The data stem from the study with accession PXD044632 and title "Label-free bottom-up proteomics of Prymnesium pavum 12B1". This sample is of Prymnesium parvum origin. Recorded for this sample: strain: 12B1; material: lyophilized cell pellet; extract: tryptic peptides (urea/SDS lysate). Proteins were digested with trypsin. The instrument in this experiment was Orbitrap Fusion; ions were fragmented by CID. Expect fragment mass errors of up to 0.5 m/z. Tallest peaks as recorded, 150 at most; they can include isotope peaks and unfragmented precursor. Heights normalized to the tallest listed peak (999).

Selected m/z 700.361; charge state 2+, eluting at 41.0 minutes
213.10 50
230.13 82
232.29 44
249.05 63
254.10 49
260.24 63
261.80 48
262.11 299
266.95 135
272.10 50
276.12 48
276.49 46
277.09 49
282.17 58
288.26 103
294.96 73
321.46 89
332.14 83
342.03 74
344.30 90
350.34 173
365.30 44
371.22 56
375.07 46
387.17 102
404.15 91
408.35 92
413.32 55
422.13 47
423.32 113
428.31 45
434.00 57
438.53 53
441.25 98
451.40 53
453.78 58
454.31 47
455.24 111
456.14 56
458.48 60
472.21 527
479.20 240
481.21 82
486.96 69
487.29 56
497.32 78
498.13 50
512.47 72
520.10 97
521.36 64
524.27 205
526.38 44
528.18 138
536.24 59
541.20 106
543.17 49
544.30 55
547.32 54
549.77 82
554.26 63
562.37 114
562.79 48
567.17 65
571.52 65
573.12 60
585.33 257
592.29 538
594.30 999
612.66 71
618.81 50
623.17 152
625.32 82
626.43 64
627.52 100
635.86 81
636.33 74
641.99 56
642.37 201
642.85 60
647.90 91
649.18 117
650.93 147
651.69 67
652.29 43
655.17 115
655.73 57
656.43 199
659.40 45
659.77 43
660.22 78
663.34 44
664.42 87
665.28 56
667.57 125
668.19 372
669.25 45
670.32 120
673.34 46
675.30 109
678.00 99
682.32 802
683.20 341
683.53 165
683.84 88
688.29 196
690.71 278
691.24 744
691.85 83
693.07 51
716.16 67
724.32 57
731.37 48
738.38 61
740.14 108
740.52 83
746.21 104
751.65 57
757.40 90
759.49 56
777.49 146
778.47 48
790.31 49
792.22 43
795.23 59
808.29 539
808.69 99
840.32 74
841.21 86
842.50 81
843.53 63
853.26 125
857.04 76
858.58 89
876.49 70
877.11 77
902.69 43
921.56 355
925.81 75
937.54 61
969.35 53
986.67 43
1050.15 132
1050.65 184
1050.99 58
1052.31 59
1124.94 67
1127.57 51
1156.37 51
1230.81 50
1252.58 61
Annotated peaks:
* 213.10 = b2
* 276.12 = y2
* 332.14 = b3-H2O
* 350.34 = b3
* 423.32 = y3
* 479.20 = b4
* 524.27 = y4
* 592.29 = b5
* 594.30 = y10++
* 623.17 = y5
* 650.93 = y11++
* 691.24 = precursor-H2O++
* 759.49 = b7-H2O
* 777.49 = b7
* 778.47 = b7 isotope
* 808.29 = y7
* 858.58 = b8-H2O
* 876.49 = b8
* 921.56 = y8
* 1050.65 = y9
Best hit: VLHEIGQVTM(ox)EK - 0.99
Modified residues: oxidation on M10
Formula: C60H102N16O20S
Source protein: Protochlorophyllide reductase (AB1Y20_007409, A0AB34IXR2)
Residues: 301-312
Protein's organism: Prymnesium parvum
Precursor neutral mass: 1398.707 Da